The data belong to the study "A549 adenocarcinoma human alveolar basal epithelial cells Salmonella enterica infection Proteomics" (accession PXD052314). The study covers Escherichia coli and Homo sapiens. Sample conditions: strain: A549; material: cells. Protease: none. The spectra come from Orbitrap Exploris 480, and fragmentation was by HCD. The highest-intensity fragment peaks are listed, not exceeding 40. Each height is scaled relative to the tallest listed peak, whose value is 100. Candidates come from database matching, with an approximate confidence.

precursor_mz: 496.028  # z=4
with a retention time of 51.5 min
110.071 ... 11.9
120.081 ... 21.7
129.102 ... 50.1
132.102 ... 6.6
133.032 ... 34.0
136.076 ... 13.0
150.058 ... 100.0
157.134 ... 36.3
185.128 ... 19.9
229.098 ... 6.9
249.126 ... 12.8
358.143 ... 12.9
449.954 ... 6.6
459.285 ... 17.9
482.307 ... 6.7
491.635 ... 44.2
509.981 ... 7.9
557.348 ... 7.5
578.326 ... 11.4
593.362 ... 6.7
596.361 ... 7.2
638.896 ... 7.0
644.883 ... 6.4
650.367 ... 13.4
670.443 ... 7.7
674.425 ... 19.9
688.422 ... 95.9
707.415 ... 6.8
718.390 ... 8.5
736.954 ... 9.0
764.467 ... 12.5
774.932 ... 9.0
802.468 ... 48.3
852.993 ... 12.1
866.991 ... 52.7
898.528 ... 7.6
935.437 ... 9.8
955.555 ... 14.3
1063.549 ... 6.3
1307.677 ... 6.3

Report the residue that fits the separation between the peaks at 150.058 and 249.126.
The difference is 99.068, which corresponds to valine (V), residue mass 99.068.

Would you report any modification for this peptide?
No, none to report.

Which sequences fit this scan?
ALLKMLKHGRAGVPMEVM
Est. probability: 0.99
Runners-up: none found

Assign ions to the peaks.
y1: 150.058
b13^2+: 688.422
b16^2+: 866.991
b15^2+: 802.468
b14^3+: 491.635
a2: 157.134
b2: 185.128
b13^3+: 459.285
int PME: 358.143
y2: 249.126
immonium H: 110.071
b16^3+: 578.326
b14^2+: 736.954
b5: 557.348